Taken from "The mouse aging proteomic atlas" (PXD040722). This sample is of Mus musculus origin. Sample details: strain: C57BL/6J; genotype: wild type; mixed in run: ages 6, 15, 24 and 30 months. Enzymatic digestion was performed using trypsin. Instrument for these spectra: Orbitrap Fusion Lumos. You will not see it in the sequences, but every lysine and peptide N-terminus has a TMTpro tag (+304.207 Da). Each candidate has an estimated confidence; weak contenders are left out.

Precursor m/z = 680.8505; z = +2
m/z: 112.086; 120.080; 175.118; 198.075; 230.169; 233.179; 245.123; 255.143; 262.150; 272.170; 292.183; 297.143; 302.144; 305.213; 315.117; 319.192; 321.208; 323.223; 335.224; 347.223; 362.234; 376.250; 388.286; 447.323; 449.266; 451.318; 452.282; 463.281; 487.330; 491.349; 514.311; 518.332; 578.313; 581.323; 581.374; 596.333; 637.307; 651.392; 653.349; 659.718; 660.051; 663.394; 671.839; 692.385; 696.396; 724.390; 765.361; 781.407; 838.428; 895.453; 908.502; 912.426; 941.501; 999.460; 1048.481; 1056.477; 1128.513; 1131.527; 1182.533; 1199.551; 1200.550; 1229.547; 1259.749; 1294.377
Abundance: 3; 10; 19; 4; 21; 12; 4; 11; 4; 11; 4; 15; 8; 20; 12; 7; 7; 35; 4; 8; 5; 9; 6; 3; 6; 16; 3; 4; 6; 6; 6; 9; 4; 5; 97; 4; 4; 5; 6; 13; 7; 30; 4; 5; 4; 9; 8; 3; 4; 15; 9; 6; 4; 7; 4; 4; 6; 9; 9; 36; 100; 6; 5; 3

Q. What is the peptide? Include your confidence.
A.
* GSFGAGGGFGSR: 0.99

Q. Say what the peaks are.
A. {"112.086": "R-NH3 immonium", "120.080": "F immonium", "175.118": "y1", "245.123": "y2-NH3", "262.150": "y2", "302.144": "y3-NH3", "305.213": "tag ion", "362.234": "b1", "449.266": "b2", "596.333": "b3", "637.307": "y7", "653.349": "b4", "671.839": "precursor-H2O++", "696.396": "a5", "724.390": "b5", "765.361": "y9", "781.407": "b6", "838.428": "b7", "895.453": "b8", "912.426": "y10", "999.460": "y11"}

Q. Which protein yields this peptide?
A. Keratin, type II cytoskeletal 1 (KRT1, P04264, Homo sapiens), residues 54 to 65.

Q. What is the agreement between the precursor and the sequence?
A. +0.6 ppm, based on a calculated m/z of 680.8501.

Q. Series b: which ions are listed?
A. b1, b2, b3, b4, b5, b6, b7 and b8.

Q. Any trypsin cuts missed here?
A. Zero.